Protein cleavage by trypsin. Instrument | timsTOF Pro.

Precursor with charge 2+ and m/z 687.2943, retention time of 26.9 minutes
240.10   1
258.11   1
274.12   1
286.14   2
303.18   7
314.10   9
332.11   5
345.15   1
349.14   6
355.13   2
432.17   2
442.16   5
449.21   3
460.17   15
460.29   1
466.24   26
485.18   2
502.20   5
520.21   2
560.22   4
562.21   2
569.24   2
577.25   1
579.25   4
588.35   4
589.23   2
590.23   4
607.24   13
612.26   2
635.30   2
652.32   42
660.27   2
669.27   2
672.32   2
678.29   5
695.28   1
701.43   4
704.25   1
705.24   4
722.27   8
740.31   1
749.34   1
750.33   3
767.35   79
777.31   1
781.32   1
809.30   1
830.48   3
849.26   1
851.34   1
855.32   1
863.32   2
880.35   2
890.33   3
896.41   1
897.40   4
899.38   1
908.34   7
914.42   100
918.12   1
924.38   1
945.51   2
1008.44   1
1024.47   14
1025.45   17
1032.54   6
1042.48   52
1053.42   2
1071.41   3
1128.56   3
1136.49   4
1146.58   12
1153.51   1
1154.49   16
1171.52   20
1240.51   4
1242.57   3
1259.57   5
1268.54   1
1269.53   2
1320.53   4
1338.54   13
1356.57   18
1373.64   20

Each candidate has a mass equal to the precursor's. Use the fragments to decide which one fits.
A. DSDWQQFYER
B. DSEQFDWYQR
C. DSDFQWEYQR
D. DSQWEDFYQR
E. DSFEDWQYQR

B, namely DSEQFDWYQR.

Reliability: secure
Peaks accounted for: 258.11: internal-EQ | 303.18: y2 | 314.10: b3-H2O | 332.11: b3 | 432.17: a4 | 442.16: b4-H2O | 460.17: b4 | 466.24: y3 | 579.25: a5 | 589.23: b5-H2O | 607.24: b5 | 635.30: y4-NH3 | 652.32: y4 | 678.29: parent-H2O++ | 704.25: b6-H2O | 705.24: b6-NH3 | 722.27: b6 | 749.34: y5-H2O | 750.33: y5-NH3 | 767.35: y5 | 880.35: a7 | 890.33: b7-H2O | 896.41: y6-H2O | 897.40: y6-NH3 | 908.34: b7 | 914.42: y6 | 1024.47: y7-H2O | 1025.45: y7-NH3 | 1042.48: y7 | 1071.41: b8 | 1153.51: y8-H2O | 1154.49: y8-NH3 | 1171.52: y8
Probably mixed in: LINSDEIQSVVR (2+), giving 460.29: y4 | 588.35: y5 | 701.43: y6 | 830.48: y7 | 945.51: y8 | 1032.54: y9 | 1146.58: y10